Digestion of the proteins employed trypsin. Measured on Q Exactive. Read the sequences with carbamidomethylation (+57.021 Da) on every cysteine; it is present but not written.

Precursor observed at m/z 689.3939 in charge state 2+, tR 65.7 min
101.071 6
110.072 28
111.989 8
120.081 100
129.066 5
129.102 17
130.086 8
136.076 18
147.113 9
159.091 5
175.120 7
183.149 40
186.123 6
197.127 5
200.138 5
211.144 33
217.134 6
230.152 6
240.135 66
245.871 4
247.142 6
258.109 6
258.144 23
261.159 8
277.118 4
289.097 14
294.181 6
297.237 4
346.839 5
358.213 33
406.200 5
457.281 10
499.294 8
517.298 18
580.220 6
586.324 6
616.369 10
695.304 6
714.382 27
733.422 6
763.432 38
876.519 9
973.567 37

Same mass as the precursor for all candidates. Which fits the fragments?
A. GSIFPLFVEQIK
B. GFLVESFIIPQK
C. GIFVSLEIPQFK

GSIFPLFVEQIK, labeled A. A count of matched b and y ions gives 7 for A, 1 for B and 2 for C.

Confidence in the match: very strong
Fragment assignments:
147.113	y1
517.298	y4
616.369	y5
763.432	y6
876.519	y7
973.567	y8
258.144	b3
129.102	y1-H2O
130.086	y1-NH3
499.294	y4-H2O
240.135	b3-H2O
230.152	a3
183.149	int PL-CO
211.144	int PL
247.142	int FV
258.109	int EQ
261.159	int IF
358.213	int IFP
457.281	int PLFV
586.324	int PLFVE
714.382	int PLFVEQ
101.071	imm Q
120.081	imm F